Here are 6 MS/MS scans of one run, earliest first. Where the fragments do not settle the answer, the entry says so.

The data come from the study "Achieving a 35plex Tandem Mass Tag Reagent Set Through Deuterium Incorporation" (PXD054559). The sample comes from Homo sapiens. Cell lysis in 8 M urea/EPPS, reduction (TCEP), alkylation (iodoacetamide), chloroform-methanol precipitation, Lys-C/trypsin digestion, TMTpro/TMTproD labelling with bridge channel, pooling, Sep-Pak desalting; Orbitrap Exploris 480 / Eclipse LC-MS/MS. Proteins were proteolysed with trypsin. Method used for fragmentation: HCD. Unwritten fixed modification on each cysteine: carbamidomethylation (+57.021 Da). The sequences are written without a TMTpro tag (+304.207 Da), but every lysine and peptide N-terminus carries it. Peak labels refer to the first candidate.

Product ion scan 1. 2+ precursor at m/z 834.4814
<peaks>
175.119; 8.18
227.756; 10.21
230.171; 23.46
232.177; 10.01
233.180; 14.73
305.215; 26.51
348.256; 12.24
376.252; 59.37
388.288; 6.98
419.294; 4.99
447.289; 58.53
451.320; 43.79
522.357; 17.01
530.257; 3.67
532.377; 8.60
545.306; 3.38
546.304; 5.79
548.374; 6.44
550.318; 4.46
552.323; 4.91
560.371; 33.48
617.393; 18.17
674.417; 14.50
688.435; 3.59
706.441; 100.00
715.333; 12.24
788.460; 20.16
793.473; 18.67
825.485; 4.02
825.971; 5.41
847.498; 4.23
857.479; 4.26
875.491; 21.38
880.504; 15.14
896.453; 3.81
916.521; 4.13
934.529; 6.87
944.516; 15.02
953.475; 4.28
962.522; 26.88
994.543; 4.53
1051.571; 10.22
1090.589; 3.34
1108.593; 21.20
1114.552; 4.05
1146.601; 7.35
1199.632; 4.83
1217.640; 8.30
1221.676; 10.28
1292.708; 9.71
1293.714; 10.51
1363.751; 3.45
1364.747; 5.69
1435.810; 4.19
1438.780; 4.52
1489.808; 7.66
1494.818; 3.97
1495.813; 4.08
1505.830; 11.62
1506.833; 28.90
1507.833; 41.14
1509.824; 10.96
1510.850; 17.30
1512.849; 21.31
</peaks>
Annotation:
m/z 451.320: y1 +K
m/z 522.357: y2 +A
m/z 706.441: y4 +PS
m/z 793.473: y5 +S
m/z 880.504: y6 +S
m/z 994.543: y7 +N
m/z 1051.571: y8 +G
m/z 1108.593: y9 +G
m/z 1221.676: y10 +L
m/z 1292.708: y11 +A
m/z 376.252: b1 +A
m/z 447.289: b2 +A
m/z 560.371: b3 +L
m/z 617.393: b4 +G
m/z 674.417: b5 +G
m/z 788.460: b6 +N
m/z 875.491: b7 +S
m/z 962.522: b8 +S
m/z 1146.601: b10 +PS
m/z 1217.640: b11 +A
m/z 688.435: y4-18
m/z 1090.589: y9-18
m/z 857.479: b7-18
m/z 944.516: b8-18
m/z 1199.632: b11-18
m/z 348.256: a1
m/z 419.294: a2
m/z 532.377: a3
m/z 847.498: a7
m/z 934.529: a8
m/z 825.971: prec-17^2
m/z 305.215: intact tag
m/z 1293.714: y11 M+1
Best match: AALGGNSSPSAK (99%)
Precursor error: -1.0 ppm | Intensity explained: 68% | Observed mass: 1666.948 Da

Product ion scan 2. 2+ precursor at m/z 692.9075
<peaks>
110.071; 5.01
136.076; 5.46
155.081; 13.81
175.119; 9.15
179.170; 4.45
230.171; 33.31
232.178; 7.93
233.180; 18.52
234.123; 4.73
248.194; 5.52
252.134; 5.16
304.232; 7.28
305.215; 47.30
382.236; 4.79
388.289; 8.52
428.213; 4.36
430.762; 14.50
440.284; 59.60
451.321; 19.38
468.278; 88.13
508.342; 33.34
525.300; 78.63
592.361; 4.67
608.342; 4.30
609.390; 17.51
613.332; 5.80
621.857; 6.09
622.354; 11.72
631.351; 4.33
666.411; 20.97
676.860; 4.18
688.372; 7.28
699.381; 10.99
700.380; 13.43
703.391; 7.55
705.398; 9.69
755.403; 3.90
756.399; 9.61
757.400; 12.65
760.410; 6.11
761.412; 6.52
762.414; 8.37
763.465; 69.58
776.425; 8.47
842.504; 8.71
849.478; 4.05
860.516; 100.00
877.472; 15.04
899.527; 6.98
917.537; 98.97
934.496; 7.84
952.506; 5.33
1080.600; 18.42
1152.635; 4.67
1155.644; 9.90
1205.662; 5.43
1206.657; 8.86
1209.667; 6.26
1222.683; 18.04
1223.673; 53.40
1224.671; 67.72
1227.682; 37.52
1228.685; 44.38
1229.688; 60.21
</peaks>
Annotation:
m/z 451.321: y1 +K
m/z 508.342: y2 +G
m/z 609.390: y3 +T
m/z 666.411: y4 +G
m/z 763.465: y5 +P
m/z 382.236: y5^2
m/z 860.516: y6 +P
m/z 430.762: y6^2
m/z 917.537: y7 +G
m/z 468.278: b1 +Y
m/z 525.300: b2 +G
m/z 622.354: b3 +P
m/z 776.425: b5 +PG
m/z 877.472: b6 +T
m/z 934.496: b7 +G
m/z 592.361: y3-17
m/z 842.504: y6-18
m/z 899.527: y7-18
m/z 440.284: a1
m/z 849.478: a6
m/z 155.081: internal GP
m/z 252.134: internal GPP
m/z 136.076: imm. Y
m/z 305.215: intact tag
Best match: YGPPGTGK (99%)
Precursor error: -0.2 ppm | Intensity explained: 57% | Observed mass: 1383.800 Da

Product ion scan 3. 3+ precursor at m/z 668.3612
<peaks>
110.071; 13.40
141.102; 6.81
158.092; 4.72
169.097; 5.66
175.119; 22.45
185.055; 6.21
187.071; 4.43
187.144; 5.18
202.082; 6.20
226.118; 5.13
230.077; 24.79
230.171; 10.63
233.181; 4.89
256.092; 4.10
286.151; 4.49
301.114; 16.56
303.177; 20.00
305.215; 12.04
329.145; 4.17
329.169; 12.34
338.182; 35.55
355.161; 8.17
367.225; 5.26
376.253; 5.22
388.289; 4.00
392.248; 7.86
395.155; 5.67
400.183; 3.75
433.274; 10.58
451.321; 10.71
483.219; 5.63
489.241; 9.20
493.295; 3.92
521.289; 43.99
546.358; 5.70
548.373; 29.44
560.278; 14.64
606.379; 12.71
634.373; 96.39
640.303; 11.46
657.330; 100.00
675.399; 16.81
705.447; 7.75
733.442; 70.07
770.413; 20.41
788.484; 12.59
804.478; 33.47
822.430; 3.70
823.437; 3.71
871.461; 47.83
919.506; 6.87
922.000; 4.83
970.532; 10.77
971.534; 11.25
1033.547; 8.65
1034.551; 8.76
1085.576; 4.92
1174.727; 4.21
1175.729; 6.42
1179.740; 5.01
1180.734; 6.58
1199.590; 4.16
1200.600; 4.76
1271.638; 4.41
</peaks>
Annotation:
m/z 175.119: y1 +R
m/z 303.177: y2 +Q
m/z 489.241: y4 +GE
m/z 560.278: y5 +A
m/z 657.330: y6 +P
m/z 329.169: y6^2
m/z 770.413: y7 +L
m/z 871.461: y8 +T
m/z 970.532: y9 +V
m/z 1199.590: y11 +N[Deamidated]N
m/z 392.248: b1 +S
m/z 521.289: b2 +E
m/z 634.373: b3 +L
m/z 733.442: b4 +V
m/z 804.478: b5 +A
m/z 919.506: b6 +N[Deamidated]
m/z 1033.547: b7 +N
m/z 158.092: y1-17
m/z 286.151: y2-17
m/z 640.303: y6-17
m/z 493.295: a2
m/z 606.379: a3
m/z 705.447: a4
m/z 141.102: internal PA-28
m/z 169.097: internal PA
m/z 187.071: internal AN[Deamidated]
m/z 202.082: internal N[Deamidated]N-28
m/z 226.118: internal PAG
m/z 230.077: internal N[Deamidated]N
m/z 301.114: internal AN[Deamidated]N
m/z 329.145: internal N[Deamidated]NV
m/z 355.161: internal PAGE
m/z 400.183: internal VAN[Deamidated]N
m/z 483.219: internal PAGEQ
m/z 305.215: intact tag
m/z 971.534: y9 M+1
m/z 1034.551: b7 M+1
m/z 1200.600: y11 M+1
Best match: SELVAN[Deamidated]NVTLPAGEQR (90%) or SELVANN[Deamidated]VTLPAGEQR (5%)
Precursor error: -1.9 ppm | Intensity explained: 75% | Observed mass: 2002.062 Da

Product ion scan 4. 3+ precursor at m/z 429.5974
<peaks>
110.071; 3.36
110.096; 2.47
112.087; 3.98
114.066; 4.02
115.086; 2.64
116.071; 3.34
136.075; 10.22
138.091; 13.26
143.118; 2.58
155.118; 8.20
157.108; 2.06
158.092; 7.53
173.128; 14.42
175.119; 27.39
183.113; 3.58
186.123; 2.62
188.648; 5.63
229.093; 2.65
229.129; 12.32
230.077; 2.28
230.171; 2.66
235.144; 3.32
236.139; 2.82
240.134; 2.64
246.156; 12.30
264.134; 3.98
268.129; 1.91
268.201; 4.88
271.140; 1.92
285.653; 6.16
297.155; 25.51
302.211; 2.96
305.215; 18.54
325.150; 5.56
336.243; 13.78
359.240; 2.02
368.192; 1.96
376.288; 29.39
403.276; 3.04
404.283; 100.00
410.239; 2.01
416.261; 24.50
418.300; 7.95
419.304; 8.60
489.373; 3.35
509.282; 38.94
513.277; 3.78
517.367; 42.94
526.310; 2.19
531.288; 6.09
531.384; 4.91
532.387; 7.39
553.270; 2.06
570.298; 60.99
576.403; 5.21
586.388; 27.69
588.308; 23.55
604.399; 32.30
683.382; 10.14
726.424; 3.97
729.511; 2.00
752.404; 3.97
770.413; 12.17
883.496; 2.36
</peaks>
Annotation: none made
Best match: not identified
Observed mass: 1285.770 Da

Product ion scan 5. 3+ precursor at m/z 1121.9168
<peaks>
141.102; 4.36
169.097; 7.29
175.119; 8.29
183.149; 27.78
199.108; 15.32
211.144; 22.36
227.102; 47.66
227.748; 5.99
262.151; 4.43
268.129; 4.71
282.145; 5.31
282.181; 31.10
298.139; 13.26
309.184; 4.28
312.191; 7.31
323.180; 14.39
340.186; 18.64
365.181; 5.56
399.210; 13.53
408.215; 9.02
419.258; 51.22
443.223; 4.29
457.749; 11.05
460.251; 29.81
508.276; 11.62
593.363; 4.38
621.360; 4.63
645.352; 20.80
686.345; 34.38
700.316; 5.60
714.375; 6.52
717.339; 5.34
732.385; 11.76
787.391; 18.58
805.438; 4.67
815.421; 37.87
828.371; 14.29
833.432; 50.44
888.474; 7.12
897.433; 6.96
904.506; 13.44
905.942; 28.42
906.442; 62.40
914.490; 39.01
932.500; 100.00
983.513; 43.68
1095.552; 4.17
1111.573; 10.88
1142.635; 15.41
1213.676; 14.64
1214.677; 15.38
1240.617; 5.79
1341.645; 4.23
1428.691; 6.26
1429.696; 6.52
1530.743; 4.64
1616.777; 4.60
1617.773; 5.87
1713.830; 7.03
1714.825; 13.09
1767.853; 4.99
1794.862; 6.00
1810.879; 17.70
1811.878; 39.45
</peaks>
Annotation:
m/z 175.119: y1 +R
m/z 262.151: y2 +S
m/z 460.251: y4 +PT
m/z 686.345: y6 +PE
m/z 787.391: y7 +T
m/z 983.513: y9 +PV
m/z 1111.573: y10 +Q
m/z 1240.617: y11 +E
m/z 1428.691: y13 +ST
m/z 1616.777: y15 +ST
m/z 1713.830: y16 +P
m/z 1810.879: y17 +P
m/z 905.942: y17^2
m/z 419.258: b1 +N
m/z 645.352: b3 +PE
m/z 732.385: b4 +S
m/z 833.432: b5 +T
m/z 932.500: b6 +V
m/z 1142.635: b8 +PI
m/z 1213.676: b9 +A
m/z 443.223: y4-17
m/z 897.433: y17-17^2
m/z 714.375: b4-18
m/z 815.421: b5-18
m/z 914.490: b6-18
m/z 805.438: a5
m/z 904.506: a6
m/z 141.102: internal AP-28
m/z 169.097: internal AP
m/z 183.149: internal PI-28
m/z 199.108: internal TP
m/z 211.144: internal PI
m/z 227.102: internal PE
m/z 282.145: internal PPS
m/z 282.181: internal PIA
m/z 298.139: internal APE
m/z 340.186: internal PEL
m/z 508.276: internal PIAPE
m/z 621.360: internal PIAPEL
m/z 906.442: y17^2 M+1
m/z 1214.677: b9 M+1
m/z 1429.696: y13 M+1
m/z 1617.773: y15 M+1
m/z 1714.825: y16 M+1
m/z 1811.878: y17 M+1
Best match: NPESTVPIAPELPPSTSTEQPVTPEPTSR selected as M+1 (99%)
Intensity explained: 87% | Observed mass: 3362.729 Da (M+1 peak)

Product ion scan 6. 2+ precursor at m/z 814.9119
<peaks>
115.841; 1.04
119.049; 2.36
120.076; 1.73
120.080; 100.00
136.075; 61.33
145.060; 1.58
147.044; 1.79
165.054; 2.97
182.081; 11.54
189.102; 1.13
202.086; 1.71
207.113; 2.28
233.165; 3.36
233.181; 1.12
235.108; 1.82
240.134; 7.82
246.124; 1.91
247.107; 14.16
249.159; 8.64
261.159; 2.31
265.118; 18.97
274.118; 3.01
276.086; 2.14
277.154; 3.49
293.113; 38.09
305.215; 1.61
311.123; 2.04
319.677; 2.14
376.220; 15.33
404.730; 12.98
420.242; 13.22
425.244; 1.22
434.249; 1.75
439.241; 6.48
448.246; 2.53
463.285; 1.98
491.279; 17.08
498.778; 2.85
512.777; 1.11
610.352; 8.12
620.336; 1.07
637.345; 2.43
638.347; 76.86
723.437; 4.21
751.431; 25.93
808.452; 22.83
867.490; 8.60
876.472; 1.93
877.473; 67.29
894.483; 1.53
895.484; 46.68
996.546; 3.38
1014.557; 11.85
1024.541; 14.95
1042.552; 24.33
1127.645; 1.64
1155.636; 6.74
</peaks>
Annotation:
m/z 182.081: y1 +Y
m/z 311.123: y2 +E
m/z 420.242: b1 +D
m/z 491.279: b2 +A
m/z 638.347: b3 +F
m/z 751.431: b4 +L
m/z 808.452: b5 +G
m/z 895.484: b6 +S
m/z 1042.552: b7 +F
m/z 1155.636: b8 +L
m/z 293.113: y2-18
m/z 620.336: b3-18
m/z 877.473: b6-18
m/z 1024.541: b7-18
m/z 463.285: a2
m/z 610.352: a3
m/z 723.437: a4
m/z 867.490: a6
m/z 1014.557: a7
m/z 1127.645: a8
m/z 145.060: internal GS
m/z 207.113: internal SF-28
m/z 233.165: internal FL-28
m/z 235.108: internal SF
m/z 249.159: internal LY-28
m/z 261.159: internal FL
m/z 277.154: internal LY
m/z 120.080: imm. F
m/z 136.075: imm. Y
m/z 305.215: intact tag
Best match: DAFLGSFLYEY (99%)
Precursor error: -0.1 ppm | Intensity explained: 83% | Observed mass: 1627.809 Da